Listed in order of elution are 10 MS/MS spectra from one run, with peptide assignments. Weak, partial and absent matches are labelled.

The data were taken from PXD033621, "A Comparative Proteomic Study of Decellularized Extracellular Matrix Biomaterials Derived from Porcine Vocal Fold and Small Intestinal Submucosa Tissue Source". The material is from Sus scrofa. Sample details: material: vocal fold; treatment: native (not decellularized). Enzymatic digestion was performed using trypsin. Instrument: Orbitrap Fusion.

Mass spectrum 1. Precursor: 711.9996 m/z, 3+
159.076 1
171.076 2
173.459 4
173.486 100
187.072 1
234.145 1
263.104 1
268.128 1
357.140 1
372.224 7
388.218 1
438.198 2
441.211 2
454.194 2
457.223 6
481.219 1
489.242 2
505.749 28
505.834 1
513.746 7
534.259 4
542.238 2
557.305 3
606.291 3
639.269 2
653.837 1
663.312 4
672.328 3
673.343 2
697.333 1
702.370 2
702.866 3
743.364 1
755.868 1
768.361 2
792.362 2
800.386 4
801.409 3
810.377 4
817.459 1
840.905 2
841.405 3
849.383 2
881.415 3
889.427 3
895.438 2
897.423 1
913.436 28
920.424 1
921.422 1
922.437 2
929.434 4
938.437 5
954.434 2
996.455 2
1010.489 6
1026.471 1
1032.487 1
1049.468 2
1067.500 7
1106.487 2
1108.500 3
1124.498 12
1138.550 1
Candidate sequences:
1. GEP(+15.99)GPP(+15.99)GPAGFAGPP(+15.99)GADGQPGAK: moderate, 75%
Precursor neutral mass: 2132.977 Da
Fragment ions:
159.076	a2
171.076	int. P(+15.99)G
187.072	b2
268.128	int. P(+15.99)GP
357.140	b4
372.224	y4
438.198	int. P(+15.99)GPP(+15.99)G
454.194	b5
457.223	y10^2
505.749	y11^2
534.259	y12^2
557.305	y6
663.312	y15-NH3^2
672.328	y7
743.364	y8
755.868	y17^2
792.362	b9
800.386	y9
840.905	y19^2
841.405	y19^2 M+1
849.383	b10
889.427	y20^2
895.438	y10-H2O
913.436	y10
996.455	b11
1010.489	y11
1049.468	b12-H2O
1067.500	precursor^2
1106.487	b13-H2O
1124.498	b13
1138.550	y13

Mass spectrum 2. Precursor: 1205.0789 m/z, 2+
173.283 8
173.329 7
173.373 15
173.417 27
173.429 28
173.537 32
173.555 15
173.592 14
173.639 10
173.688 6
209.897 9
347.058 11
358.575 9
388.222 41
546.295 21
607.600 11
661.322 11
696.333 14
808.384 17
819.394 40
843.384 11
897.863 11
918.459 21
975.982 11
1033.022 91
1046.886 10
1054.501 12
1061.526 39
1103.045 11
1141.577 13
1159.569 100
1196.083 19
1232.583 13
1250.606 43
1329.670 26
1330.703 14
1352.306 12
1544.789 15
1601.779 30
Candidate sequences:
1. GETGPP(+15.99)GPVGSQGLP(+15.99)GAVGTDGTP(+15.99)GAK: very weak, 35%
Precursor neutral mass: 2408.143 Da
Fragment ions:
388.222	y4
546.295	y6
661.322	y7
808.384	b9
819.394	y9
918.459	y10
975.982	y22-NH3^2
1033.022	y23^2
1061.526	y24^2
1103.045	y25-H2O^2
1141.577	y13-H2O
1159.569	y13
1196.083	precursor-H2O^2
1232.583	b14-H2O
1250.606	b14
1329.670	y15
1544.789	y17
1601.779	y18

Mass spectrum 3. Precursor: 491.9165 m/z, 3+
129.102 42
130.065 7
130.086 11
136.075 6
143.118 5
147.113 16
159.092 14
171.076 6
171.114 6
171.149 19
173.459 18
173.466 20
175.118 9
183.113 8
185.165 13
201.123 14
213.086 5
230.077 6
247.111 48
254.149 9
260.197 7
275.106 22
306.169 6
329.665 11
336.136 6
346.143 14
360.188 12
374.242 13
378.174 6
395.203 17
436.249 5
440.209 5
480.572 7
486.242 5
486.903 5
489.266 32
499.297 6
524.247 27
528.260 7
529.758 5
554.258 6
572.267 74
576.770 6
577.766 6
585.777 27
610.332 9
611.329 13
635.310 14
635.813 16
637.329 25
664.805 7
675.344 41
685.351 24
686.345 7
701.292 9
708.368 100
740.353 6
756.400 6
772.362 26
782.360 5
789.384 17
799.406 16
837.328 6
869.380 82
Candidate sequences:
1. KSSGPDLNWN(+0.98)NLK: strong, 95%
2. KSSGPDLNWNN(+0.98)LK: very weak, 5%
Elemental formula: C64H100N18O22; Matched intensity: 35%; Cleavages seen: 8 of 12; Precursor neutral mass: 1472.728 Da
Fragment ions (first sequence):
129.102	y1-H2O
130.086	y1-NH3
147.113	y1
159.092	W immonium
260.197	y2
329.665	y5-NH3^2
360.188	b4
374.242	y3
440.209	b5-NH3
486.242	precursor-NH3^3
489.266	y4
554.258	b6-H2O
572.267	b6
664.805	y12-NH3^2
675.344	y5
685.351	b7
772.362	y6-NH3
782.360	b8-NH3
789.384	y6

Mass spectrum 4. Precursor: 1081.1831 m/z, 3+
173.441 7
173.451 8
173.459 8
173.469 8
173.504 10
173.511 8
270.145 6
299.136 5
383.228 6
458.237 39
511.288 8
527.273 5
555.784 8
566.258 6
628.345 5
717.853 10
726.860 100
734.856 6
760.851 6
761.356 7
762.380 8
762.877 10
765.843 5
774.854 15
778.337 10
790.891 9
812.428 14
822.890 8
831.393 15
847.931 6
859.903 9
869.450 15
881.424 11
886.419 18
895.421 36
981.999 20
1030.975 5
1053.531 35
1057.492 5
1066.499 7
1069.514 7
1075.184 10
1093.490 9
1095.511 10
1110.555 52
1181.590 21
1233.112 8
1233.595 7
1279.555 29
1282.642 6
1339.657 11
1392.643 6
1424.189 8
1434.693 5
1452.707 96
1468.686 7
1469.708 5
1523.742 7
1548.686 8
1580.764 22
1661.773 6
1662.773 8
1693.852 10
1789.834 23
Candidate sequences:
1. GPSGPP(+15.99)GP(+15.99)DGNKGEP(+15.99)GVLGAP(+15.99)GTAGPSGPSGLPGER: weak, 60%
2. GPSGP(+15.99)P(+15.99)GPDGNKGEP(+15.99)GVLGAP(+15.99)GTAGPSGPSGLPGER: very weak, 5%
Precursor neutral mass: 3240.527 Da
Fragment ions (first sequence):
270.145	int. P(+15.99)GV
299.136	b4
383.228	int. P(+15.99)GVL
458.237	y4
511.288	int. P(+15.99)GVLGA
527.273	y11^2
555.784	y12^2
566.258	b7
628.345	y6
717.853	y16-H2O^2
726.860	y16^2
762.380	y17^2
762.877	y17^2 M+1
765.843	b17-H2O^2
774.854	b17^2
790.891	y18^2
812.428	y8
822.890	b18-NH3^2
831.393	b18^2
859.903	b19^2
869.450	y9
886.419	b20-H2O^2
895.421	b20^2
981.999	y22^2
1030.975	b23^2
1053.531	y11
1057.492	b24-H2O^2
1066.499	b24^2
1075.184	precursor-H2O^3
1093.490	b12
1110.555	y12
1181.590	y13
1279.555	b14
1282.642	y14
1339.657	y15
1392.643	b32^2
1434.693	y16-H2O
1452.707	y16
1469.708	b34^2
1523.742	y17
1548.686	b17
1580.764	y18
1661.773	b18
1662.773	b18 M+1
1693.852	y19
1789.834	b20

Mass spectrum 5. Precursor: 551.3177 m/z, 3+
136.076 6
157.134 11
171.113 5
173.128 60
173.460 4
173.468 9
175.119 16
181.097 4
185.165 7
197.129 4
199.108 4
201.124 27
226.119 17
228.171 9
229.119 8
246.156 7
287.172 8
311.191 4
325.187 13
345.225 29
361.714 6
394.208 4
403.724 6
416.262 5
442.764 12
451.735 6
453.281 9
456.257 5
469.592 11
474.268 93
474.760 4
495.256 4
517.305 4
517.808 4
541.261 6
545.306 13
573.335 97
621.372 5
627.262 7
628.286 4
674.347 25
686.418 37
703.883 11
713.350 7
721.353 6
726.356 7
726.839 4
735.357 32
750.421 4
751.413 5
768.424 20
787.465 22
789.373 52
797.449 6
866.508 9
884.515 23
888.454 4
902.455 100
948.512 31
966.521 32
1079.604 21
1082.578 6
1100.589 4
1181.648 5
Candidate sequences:
1. KVPQVST(+27.99)PTLVEVAR: weak, 50%
2. KVPQVS(+27.99)TPTLVEVAR: very weak, 35%
Precursor neutral mass: 1650.931 Da
Fragment ions (first sequence):
171.113	int. VA
175.119	y1
181.097	int. PT-H2O
197.129	int. VP
199.108	int. PT
201.124	int. VE-CO
226.119	int. PQ
228.171	b2
229.119	int. VE
246.156	y2
287.172	y5^2
311.191	b6-H2O^2
325.187	int. VPQ
345.225	y3
442.764	y8^2
453.281	b4
456.257	y4-H2O
474.268	y4
474.760	b9-H2O^2
541.261	int. PQVST(+27.99)
573.335	y5
621.372	b6-H2O
686.418	y6
703.883	y13-H2O^2
750.421	b7-H2O
768.424	b7
787.465	y7
866.508	y8-H2O
884.515	y8
948.512	b9-H2O
966.521	b9
1079.604	b10
1082.578	y10-H2O
1100.589	y10
1181.648	y11-H2O

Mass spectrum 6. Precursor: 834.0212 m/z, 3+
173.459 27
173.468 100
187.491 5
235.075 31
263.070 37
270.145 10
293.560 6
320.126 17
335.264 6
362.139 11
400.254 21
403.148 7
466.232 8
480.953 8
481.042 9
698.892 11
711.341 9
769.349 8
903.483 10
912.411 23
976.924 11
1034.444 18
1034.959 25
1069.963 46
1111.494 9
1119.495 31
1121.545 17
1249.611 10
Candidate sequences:
1. TC(+58.01)VADESAEN(+0.98)C(+58.01)DKSIHTLFGDK: weak, 60%
2. TC(+58.01)VADESAEN(+0.98)C(+58.01)DKSLHTLFGDK: very weak, 25%
Precursor neutral mass: 2499.042 Da
Fragment ions (first sequence):
235.075	a2
263.070	b2
320.126	int. FGD
362.139	b3
403.148	int. ADES
466.232	y4
711.341	y12^2
912.411	y16^2
976.924	y17^2
1034.444	y18^2
1069.963	y19^2
1119.495	y20^2

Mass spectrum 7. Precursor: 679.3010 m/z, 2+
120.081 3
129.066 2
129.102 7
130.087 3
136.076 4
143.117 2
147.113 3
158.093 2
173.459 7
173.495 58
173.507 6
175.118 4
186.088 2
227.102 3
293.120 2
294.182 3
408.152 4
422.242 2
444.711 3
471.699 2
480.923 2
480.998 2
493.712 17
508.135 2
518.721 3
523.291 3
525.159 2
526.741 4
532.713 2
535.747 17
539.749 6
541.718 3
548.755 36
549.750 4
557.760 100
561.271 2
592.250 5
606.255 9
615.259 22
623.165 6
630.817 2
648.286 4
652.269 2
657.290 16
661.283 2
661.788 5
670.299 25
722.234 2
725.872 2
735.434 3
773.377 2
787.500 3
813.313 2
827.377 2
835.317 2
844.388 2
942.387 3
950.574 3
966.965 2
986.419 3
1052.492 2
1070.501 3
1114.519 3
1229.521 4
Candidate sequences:
1. GADPEDVITGAFK with a calcium ion in place of two protons (+37.947 Da); the site is not settled: strong, 90%
Precursor neutral mass: 1356.587 Da
Fragment ions:
120.081	F immonium
129.066	b2
129.102	y1-H2O
130.087	y1-NH3
147.113	y1
294.182	y2
422.242	y4
508.135	b5
523.291	y5
548.755	y10-H2O^2
557.760	y10^2
623.165	b6
670.299	precursor-H2O^2
722.234	b7
735.434	y7
835.317	b8
1114.519	y10
1229.521	y11

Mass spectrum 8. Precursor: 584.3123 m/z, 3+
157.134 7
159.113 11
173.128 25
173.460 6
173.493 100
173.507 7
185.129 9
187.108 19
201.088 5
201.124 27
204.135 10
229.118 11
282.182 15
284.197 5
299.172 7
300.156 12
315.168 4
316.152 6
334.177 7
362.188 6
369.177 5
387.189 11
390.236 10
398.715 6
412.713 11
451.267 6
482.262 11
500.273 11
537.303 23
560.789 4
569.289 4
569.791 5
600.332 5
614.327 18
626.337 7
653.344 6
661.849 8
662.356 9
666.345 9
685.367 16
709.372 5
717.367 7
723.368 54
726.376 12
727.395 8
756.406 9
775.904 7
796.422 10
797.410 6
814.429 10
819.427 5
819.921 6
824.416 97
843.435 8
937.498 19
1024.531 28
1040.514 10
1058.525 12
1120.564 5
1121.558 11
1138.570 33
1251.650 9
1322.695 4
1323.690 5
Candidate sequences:
1. LSVEALNSLTGEFK(+58.01)GK: moderate, 70%
Precursor neutral mass: 1749.915 Da
Fragment ions:
157.134	int. AL-CO
173.128	a2
185.129	int. AL
187.108	y2-NH3
201.088	int. EA
201.124	b2
204.135	y2
229.118	int. VE
282.182	b3-H2O
299.172	int. ALN
300.156	int. VEA
315.168	int. LNS
316.152	int. SVE
334.177	int. FK(+58.01)
362.188	y6^2
387.189	int. SVEA
390.236	y3
412.713	y7^2
482.262	b5-H2O
500.273	b5
537.303	y4
560.789	y10-H2O^2
569.791	y10^2
626.337	y11^2
653.344	y12-NH3^2
661.849	y12^2
662.356	y12^2 M+1
666.345	y5
717.367	y13-H2O^2
723.368	y6
726.376	y13^2
727.395	b7
775.904	y14^2
796.422	b8-H2O
797.410	b8-NH3
814.429	b8
819.427	y15^2
824.416	y7
937.498	y8
1024.531	y9
1120.564	y10-H2O
1121.558	y10-NH3
1138.570	y10
1251.650	y11
1322.695	y12
1323.690	y12 M+1

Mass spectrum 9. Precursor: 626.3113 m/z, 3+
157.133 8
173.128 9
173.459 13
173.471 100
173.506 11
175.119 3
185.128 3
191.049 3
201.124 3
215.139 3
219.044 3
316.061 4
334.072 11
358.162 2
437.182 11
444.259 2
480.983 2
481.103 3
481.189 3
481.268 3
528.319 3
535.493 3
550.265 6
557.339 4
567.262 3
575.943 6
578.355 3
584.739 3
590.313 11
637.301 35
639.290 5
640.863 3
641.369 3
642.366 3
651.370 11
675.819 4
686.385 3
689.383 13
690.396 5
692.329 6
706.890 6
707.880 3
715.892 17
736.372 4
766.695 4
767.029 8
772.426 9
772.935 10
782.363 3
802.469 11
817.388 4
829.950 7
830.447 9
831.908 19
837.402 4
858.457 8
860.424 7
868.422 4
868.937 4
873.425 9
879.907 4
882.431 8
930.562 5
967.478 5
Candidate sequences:
1. C(+58.01)GDLEEELKIVTN(+0.98)NLK: weak, 60%
2. C(+58.01)GDLEEELKIVTNN(+0.98)LK: very weak, 35%
Precursor neutral mass: 1875.912 Da
Fragment ions (first sequence):
191.049	a2
219.044	b2
316.061	b3-H2O
334.072	b3
358.162	int. DLE
590.313	y5
642.366	y11-H2O^2
651.370	y11^2
689.383	y6
706.890	y12-H2O^2
715.892	y12^2
772.426	y13^2
772.935	y13^2 M+1
802.469	y7
829.950	y14^2
830.447	y14^2 M+1
858.457	y15^2
930.562	y8

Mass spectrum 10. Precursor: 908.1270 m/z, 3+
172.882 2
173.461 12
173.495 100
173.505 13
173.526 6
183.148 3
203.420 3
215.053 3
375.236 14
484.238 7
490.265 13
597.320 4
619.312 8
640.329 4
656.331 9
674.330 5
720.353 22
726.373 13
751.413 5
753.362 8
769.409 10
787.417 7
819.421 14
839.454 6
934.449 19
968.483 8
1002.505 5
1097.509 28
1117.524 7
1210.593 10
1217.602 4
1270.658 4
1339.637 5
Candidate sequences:
1. GTETTLALPIASDLELYDVTEN(+0.98)SLR: very strong, 98%
Elemental formula: C118H192N28O45; Matched intensity: 48%; Cleavages seen: 12 of 24; Precursor neutral mass: 2721.359 Da
Fragment ions:
375.236	y3
484.238	int. PIASD
490.265	y4
619.312	y5
656.331	b7-H2O
674.330	b7
720.353	y6
769.409	b8-H2O
787.417	b8
819.421	y7
934.449	y8
968.483	y17^2
1097.509	y9
1210.593	y10
1270.658	b13
1339.637	y11